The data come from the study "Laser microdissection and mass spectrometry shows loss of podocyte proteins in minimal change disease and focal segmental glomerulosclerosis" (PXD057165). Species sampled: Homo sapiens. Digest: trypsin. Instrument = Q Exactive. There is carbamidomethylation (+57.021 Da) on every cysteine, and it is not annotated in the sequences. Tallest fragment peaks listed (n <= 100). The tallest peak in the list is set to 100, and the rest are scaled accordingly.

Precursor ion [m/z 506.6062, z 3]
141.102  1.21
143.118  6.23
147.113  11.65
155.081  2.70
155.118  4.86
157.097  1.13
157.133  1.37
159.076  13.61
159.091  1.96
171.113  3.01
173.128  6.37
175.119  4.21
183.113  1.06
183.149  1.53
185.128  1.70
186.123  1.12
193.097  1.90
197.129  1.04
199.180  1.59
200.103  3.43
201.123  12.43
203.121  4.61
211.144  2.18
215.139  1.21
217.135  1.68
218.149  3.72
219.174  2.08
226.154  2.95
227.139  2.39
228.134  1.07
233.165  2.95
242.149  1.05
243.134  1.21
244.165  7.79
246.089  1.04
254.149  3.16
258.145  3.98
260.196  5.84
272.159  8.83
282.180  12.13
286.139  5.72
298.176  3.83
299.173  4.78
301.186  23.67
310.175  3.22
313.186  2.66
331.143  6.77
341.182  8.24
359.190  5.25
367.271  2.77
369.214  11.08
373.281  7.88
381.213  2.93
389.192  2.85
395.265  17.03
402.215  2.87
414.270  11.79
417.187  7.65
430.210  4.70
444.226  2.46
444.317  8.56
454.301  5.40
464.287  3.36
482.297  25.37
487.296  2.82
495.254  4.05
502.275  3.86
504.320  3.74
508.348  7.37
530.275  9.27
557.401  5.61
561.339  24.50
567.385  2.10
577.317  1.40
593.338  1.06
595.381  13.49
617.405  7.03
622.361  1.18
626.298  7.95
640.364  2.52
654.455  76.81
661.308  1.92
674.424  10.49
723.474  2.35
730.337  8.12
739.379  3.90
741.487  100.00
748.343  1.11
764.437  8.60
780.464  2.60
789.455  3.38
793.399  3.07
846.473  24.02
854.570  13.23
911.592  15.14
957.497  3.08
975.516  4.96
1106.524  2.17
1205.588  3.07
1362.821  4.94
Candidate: VMAGALEGDIFIGPK
Certainty: likely
Close rivals: VMAGALEGDLFIGPK (unlikely)
I/L variants: identical fragment masses.
Precursor neutral mass: 1516.797 Da
Labelled peaks for the first candidate: 147.113 is y1, 203.121 is a2, 226.154 is y2-H2O, 227.139 is y2-NH3, 244.165 is y2, 301.186 is y3, 402.215 is a5, 414.270 is y4, 430.210 is b5, 561.339 is y5, 674.424 is y6, 789.455 is y7, 846.473 is y8, 957.497 is y9-H2O, 975.516 is y9